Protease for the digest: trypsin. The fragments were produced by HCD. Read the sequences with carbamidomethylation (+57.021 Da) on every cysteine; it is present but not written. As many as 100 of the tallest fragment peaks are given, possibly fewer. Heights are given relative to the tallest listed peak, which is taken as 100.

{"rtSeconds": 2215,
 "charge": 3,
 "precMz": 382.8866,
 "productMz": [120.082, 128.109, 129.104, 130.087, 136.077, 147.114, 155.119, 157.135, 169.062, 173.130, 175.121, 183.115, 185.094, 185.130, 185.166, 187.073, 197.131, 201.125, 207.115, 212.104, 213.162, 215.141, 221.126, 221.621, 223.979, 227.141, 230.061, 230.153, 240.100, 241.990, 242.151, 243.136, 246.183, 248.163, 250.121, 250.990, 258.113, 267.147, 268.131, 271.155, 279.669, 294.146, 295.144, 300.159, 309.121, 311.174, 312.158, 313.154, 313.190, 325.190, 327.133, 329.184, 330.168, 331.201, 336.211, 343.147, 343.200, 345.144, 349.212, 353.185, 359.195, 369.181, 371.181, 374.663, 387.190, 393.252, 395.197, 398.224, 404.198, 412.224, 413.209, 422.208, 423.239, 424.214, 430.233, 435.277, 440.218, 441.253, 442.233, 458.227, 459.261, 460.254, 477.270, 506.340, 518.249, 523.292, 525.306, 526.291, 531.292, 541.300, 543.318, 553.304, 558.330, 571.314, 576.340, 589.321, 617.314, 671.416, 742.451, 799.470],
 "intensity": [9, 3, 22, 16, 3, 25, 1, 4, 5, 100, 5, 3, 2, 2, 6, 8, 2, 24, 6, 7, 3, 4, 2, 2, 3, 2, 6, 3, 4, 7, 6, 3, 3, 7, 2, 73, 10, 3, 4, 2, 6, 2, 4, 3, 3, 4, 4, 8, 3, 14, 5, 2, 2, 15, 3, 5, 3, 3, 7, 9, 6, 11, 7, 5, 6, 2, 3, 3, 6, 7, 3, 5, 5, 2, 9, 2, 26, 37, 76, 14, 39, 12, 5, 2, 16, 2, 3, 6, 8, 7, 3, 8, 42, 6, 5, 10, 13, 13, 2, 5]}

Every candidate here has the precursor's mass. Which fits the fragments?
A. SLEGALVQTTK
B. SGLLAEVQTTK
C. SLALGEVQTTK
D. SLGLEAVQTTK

Answer: A, SLEGALVQTTK.

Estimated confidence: very strong
Assignments:
mz,ion
147.11,y1
248.16,y2
349.21,y3
477.27,y4
576.34,y5
201.13,b2
330.17,b3
387.19,b4
458.23,b5
571.31,b6
129.10,y1-H2O
130.09,y1-NH3
230.15,y2-H2O
331.20,y3-H2O
459.26,y4-H2O
558.33,y5-H2O
279.67,y5-H2O++
671.42,y6-H2O
336.21,y6-H2O++
742.45,y7-H2O
799.47,y8-H2O
183.12,b2-H2O
312.16,b3-H2O
369.18,b4-H2O
440.22,b5-H2O
553.30,b6-H2O
173.13,a2
359.20,a4
430.23,a5
543.32,a6
157.14,int(AL-CO)
169.06,int(EG-H2O)
185.13,int(AL)
185.17,int(LV-CO)
187.07,int(EG)
213.16,int(LV)
215.14,int(LE-CO)
240.10,int(EGA-H2O)
242.15,int(GAL)
243.14,int(LE)
258.11,int(EGA)
300.16,int(LEG)
311.17,int(VQT-H2O)
329.18,int(VQT)